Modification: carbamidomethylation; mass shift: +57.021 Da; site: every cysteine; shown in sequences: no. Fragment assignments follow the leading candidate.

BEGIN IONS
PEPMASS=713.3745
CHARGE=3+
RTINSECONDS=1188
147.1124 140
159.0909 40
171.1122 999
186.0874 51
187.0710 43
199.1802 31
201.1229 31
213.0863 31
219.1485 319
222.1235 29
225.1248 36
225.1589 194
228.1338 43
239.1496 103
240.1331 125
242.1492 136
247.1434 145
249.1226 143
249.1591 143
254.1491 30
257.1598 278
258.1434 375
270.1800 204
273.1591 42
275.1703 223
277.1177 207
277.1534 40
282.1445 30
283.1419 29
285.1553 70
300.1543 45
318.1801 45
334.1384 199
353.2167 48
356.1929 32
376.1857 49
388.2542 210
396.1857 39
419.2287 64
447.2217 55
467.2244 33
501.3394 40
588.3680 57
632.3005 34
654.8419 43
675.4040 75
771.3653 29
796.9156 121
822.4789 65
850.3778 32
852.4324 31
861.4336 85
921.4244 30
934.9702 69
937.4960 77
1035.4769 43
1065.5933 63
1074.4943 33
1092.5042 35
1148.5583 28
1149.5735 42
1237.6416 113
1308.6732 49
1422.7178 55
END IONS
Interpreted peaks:
171.11,b(2)
258.14,y(2)-NH3
219.15,internal-VF-CO
257.16,y(2)-H2O
275.17,y(2)
388.25,y(3)
277.12,internal-FE
270.18,b(3)
334.14,internal-FEG
247.14,internal-VF
249.12,internal-FE-CO
147.11,y(1)
242.15,internal-IQ
796.92,y(15)++
1237.64,y(11)
861.43,y(16)++
937.50,y(8)
675.40,y(6)
285.16,internal-GLN
934.97,y(17)++
1065.59,y(9)
588.37,y(5)
447.22,internal-AVFE
1422.72,y(13)
186.09,internal-NA
1308.67,y(12)
376.19,internal-VFE
300.15,internal-EGL
318.18,internal-AVF
654.84,y(12)++
187.07,internal-EG
228.13,internal-LN
501.34,y(4)
356.19,internal-GLNA
201.12,internal-SI
852.43,y(16)-H2O++
282.14,internal-EGL-H2O
Matches:
1. VAVFEGLNAGDKDFSSIIQK (confidence 99%)
Modified residues: none
Formula: C96H152N24O31
Calculated mass: 2137.1055 Da
Neutral mass: 2137.102 Da
Residues the ladder does not order: V1-A2, G6-L7, G10-D11, D13-F14

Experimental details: For digestion, trypsin was used. Data were collected with HCD fragmentation on Q Exactive.